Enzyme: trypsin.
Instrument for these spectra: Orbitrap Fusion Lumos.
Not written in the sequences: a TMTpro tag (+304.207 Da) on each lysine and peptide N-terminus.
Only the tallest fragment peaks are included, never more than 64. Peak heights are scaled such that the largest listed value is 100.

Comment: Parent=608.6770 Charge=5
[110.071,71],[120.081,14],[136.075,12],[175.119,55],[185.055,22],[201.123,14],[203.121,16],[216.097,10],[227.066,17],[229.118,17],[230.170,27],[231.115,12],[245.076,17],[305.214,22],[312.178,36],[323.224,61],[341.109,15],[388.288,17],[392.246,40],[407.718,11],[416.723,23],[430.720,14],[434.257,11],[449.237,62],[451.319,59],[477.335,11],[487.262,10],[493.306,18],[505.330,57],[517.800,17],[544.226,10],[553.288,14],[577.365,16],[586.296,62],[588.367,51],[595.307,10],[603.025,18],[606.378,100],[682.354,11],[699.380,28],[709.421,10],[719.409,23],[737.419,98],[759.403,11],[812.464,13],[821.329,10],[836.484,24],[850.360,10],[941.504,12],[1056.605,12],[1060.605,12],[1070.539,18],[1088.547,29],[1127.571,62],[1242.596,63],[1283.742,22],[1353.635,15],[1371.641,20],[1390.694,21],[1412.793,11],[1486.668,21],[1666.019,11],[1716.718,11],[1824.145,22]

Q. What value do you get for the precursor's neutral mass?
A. With 1.00728 as the proton mass, (m/z − 1.00728) × 5 = 3038.349 Da.

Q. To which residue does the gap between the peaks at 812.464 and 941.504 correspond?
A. The difference is 129.040, which corresponds to glutamate (E), residue mass 129.043.

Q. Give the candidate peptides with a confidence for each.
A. SLTMVEDNEDDDEDGEELLHHHR (0.99)

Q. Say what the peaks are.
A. {"606.38": "b(3)", "737.42": "b(4)", "110.07": "immonium H", "1242.60": "y(10)", "1127.57": "y(9)", "586.30": "y(4)", "449.24": "y(3)", "505.33": "b(2)", "175.12": "y(1)", "588.37": "b(3)-H2O", "392.25": "b(1)", "312.18": "y(2)", "699.38": "y(5)", "836.48": "b(5)", "719.41": "b(4)-H2O", "305.21": "cleaved tag", "1486.67": "y(12)", "1371.64": "y(11)", "1070.54": "y(8)", "227.07": "internal ED-H2O", "229.12": "internal VE", "245.08": "internal ED", "203.12": "internal MV-CO", "1353.64": "y(11)-H2O", "201.12": "internal VE-CO", "812.46": "y(6)", "941.50": "y(7)", "231.12": "internal MV", "1716.72": "y(14)", "682.35": "y(5)-NH3", "477.34": "a(2)", "709.42": "a(4)"}

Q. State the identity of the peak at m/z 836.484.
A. The peak at m/z 836.484 is assigned to b(5), which represents the first 5 residues (SLTMV), charge 1+.

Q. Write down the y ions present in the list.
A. y1, y2, y3, y4, y5, y6, y7, y8, y9, y10, y11, y12 and y14.

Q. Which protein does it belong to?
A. Prelamin-A/C (Lmna, P48678), residues 546 to 568 (not unique: other genes encoding it, 1).